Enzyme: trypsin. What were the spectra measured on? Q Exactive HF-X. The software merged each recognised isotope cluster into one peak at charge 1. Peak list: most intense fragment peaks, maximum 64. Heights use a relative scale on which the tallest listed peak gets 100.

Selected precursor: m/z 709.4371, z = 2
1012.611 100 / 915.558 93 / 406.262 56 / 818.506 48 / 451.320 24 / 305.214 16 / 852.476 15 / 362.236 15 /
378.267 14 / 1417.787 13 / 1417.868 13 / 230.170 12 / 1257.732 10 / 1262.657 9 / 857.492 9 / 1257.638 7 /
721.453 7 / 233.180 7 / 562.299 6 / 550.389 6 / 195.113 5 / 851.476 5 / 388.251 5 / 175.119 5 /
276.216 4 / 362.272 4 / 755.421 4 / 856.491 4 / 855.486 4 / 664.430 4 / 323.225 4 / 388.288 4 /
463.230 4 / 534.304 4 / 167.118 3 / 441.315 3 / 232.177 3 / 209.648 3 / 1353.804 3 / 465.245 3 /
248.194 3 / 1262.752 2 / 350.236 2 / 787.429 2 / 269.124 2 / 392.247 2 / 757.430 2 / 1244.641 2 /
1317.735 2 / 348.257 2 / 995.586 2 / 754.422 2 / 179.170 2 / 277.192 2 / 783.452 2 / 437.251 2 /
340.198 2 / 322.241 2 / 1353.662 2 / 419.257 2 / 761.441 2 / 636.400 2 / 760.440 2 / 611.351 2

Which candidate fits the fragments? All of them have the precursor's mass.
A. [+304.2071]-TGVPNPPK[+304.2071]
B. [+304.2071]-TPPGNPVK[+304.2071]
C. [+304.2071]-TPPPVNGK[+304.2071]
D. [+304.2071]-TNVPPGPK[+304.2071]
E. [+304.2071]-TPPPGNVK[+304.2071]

[+304.2071]-TPPPGNVK[+304.2071], option E.

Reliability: 0.99
Peak assignments: [(1012.611, "y7"), (915.558, "y6"), (406.262, "b1"), (818.506, "y5"), (451.320, "y1"), (305.214, "intact tag"), (378.267, "a1"), (1417.868, "p"), (721.453, "y4"), (562.299, "internal-PPPGNV"), (550.389, "y2"), (195.113, "internal-PP"), (664.430, "y3"), (463.230, "internal-PPPGN"), (167.118, "internal-PP-28"), (465.245, "internal-PPGNV"), (269.124, "internal-PGN"), (995.586, "y7-17")]